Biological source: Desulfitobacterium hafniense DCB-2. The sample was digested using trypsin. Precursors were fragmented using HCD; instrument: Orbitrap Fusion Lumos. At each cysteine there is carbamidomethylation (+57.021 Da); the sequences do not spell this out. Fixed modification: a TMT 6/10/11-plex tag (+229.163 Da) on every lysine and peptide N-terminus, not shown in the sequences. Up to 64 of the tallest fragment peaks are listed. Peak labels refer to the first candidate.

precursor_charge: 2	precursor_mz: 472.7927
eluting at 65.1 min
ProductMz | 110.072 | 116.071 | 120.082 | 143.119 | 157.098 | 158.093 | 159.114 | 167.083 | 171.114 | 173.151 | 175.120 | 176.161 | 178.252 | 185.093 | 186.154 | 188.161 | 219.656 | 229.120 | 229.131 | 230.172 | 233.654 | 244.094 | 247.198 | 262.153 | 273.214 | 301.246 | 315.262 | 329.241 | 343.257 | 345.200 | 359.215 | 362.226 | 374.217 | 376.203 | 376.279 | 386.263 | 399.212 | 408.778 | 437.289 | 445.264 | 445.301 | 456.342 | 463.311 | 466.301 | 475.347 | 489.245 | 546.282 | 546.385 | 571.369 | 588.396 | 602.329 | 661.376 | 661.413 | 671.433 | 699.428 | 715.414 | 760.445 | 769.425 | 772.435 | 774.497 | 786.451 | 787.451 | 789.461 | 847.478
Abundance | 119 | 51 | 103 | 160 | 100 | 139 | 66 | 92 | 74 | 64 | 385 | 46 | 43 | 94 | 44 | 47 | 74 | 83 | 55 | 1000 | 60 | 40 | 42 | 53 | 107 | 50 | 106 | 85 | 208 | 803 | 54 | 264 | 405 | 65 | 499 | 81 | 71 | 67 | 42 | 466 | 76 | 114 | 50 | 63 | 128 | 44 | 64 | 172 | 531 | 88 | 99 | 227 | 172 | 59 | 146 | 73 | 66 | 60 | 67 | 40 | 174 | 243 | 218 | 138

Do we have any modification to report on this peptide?
Negative.

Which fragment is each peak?
230.172 intact tag, 571.369 b3, 374.217 y4, 175.120 y1, 343.257 b1, 699.428 b5, 158.093 y1-NH3, 456.342 b2, 315.262 a1, 602.329 y6, 671.433 a5, 229.131 y2-NH3, 489.245 y5, 244.094 int DGA

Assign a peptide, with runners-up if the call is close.
LLDGAAR
Conf.: 95%
Could also be: n/a